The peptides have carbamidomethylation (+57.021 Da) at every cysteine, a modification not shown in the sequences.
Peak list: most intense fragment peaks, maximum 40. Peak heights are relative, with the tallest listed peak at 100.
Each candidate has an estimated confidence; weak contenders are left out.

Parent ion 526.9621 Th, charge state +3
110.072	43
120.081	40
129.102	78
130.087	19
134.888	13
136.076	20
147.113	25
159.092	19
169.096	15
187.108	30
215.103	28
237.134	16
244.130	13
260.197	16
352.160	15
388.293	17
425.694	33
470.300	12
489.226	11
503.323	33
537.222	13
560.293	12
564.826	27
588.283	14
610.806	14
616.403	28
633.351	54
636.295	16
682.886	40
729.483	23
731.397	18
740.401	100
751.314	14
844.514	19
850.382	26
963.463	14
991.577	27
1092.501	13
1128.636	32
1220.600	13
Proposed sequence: VDVHHFDLLDKLK
Reliability: almost certain, 99%
Modified residues: none | Chemical formula: C73H115N19O20 | Calculated mass: 1577.8566 Da | Error: +5.0 ppm | Share of listed intensity explained: 85% | Precursor neutral mass: 1577.864 Da
What each peak is:
110.072	43 [immonium H]
120.081	40 [immonium F]
129.102	78 [y_1-H2O]
130.087	19 [y_1-NH3]
134.888	13 [none]
136.076	20 [none]
147.113	25 [y_1]
159.092	19 [none]
169.096	15 [none]
187.108	30 [a_2]
215.103	28 [b_2]
237.134	16 [internal-VH]
244.130	13 [internal-DK]
260.197	16 [y_2]
352.160	15 [internal-DVH]
388.293	17 [y_3]
425.694	33 [b_7++]
470.300	12 [internal-LLDK]
489.226	11 [none]
503.323	33 [y_4]
537.222	13 [internal-HHFD]
560.293	12 [a_5]
564.826	27 [y_9++]
588.283	14 [b_5]
610.806	14 [none]
616.403	28 [y_5]
633.351	54 [y_10++]
636.295	16 [none]
682.886	40 [y_11++]
729.483	23 [y_6]
731.397	18 [y_12-H2O++]
740.401	100 [y_12++]
751.314	14 [none]
844.514	19 [y_7]
850.382	26 [b_7]
963.463	14 [b_8]
991.577	27 [y_8]
1092.501	13 [none]
1128.636	32 [y_9]
1220.600	13 [none]

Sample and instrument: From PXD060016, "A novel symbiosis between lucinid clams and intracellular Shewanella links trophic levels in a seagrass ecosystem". Cleaved with trypsin. Setup: Q Exactive HF, HCD.